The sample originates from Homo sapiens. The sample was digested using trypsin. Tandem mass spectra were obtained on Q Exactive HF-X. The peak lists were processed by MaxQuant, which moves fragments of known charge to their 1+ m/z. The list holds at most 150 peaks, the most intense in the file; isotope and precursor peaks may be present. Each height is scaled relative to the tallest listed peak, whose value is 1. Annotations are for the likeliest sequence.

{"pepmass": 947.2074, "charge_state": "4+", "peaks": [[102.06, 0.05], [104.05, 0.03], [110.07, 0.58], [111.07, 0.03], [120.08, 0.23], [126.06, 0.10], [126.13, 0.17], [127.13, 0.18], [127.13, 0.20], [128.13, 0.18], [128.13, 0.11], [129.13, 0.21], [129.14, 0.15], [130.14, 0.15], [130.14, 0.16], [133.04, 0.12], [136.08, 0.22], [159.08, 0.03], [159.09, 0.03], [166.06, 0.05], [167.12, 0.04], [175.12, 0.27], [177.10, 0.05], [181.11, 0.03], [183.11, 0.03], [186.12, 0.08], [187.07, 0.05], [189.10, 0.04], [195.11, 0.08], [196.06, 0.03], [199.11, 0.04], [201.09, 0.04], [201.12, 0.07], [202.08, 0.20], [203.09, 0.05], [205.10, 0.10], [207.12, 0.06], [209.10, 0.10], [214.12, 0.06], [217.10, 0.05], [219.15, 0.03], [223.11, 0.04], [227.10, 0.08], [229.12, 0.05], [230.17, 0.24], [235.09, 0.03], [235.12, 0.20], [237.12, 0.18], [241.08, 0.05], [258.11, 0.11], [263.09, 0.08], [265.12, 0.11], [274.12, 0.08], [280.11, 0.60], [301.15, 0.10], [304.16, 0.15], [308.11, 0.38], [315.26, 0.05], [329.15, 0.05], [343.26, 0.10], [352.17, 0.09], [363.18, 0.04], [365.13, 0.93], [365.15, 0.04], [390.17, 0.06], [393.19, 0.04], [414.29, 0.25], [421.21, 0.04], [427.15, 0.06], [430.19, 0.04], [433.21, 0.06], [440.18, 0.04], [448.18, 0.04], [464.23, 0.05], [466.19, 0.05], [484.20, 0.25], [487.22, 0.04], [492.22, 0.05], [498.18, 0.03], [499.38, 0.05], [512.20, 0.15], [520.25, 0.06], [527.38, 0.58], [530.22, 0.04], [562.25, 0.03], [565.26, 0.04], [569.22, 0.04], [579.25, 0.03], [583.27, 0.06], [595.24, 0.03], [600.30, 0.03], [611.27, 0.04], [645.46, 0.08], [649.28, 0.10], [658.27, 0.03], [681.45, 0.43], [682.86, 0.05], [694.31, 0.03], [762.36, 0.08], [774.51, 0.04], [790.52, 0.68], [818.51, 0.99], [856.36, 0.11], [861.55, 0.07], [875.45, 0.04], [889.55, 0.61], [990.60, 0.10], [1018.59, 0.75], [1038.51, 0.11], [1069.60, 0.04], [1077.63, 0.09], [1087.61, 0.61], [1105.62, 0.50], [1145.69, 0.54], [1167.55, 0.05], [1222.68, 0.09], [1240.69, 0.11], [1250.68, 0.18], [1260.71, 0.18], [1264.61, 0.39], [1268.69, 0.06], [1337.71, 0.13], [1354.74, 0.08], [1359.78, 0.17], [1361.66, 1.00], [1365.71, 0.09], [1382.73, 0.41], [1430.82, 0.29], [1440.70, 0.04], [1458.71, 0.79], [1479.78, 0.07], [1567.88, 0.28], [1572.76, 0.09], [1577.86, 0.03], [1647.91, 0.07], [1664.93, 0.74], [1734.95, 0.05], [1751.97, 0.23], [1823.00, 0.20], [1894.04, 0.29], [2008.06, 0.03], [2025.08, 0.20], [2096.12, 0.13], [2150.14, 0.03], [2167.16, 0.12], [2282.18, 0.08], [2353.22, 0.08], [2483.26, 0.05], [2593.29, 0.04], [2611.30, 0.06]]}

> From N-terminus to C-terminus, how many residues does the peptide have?
33 amino acid residues.

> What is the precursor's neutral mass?
3784.800 Da = 4 × (m/z − 1.00728).

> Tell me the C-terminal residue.
It is arginine (R).

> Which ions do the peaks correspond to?
175.12  y1 +R
645.46  y3 +LK[TMT6plex]
774.51  y4 +E
1145.69  y8
1260.71  y9 +D
1359.78  y10 +V
1430.82  y11 +A
1567.88  y12 +H
1664.93  y13 +P
1751.97  y14 +S
1823.00  y15 +A
1894.04  y16 +A
2025.08  y17 +M
2096.12  y18 +A
2167.16  y19 +A
2282.18  y20 +D
2353.22  y21 +A
2611.30  y23 +EE
308.11  b2 +C[Carbamidomethyl]F
365.13  b3 +G
512.20  b4 +F
611.27  b5 +V
1647.91  y13-NH3
1734.95  y14-NH3
2008.06  y17-NH3
2150.14  y19-NH3
2593.29  y23-H2O
694.31  b6-H2O
133.04  a1
280.11  a2
484.20  a4
583.27  a5
258.11  int. ADA
274.12  int. AAM
301.15  int. SNV
329.15  int. ADAA
352.17  int. FGF
365.15  int. YSN
393.19  int. ASPH
430.19  int. SNVE
466.19  int. TYSN
520.25  int. PHAVD
102.06  immonium E
104.05  immonium M
110.07  immonium H
120.08  immonium F
136.08  immonium Y
230.17  cleaved tag
126.13  reporter
127.13  reporter
127.13  reporter
128.13  reporter
128.13  reporter
129.13  reporter
129.14  reporter
130.14  reporter
130.14  reporter
111.07  immonium H 13C

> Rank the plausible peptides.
{"C[Carbamidomethyl]FGFVTYSNVEEADAAMAASPHAVDGNTVELK[TMT6plex]R": "99%"}

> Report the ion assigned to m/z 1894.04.
m/z 1894.04, ion y16, the last 16 residues (AASPHAVDGNTVELKR), charge 1+.

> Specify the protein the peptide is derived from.
Heterogeneous nuclear ribonucleoprotein A0 (HNRNPA0, Q13151), residues 49 to 81.

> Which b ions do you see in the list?
b2, b3, b4 and b5.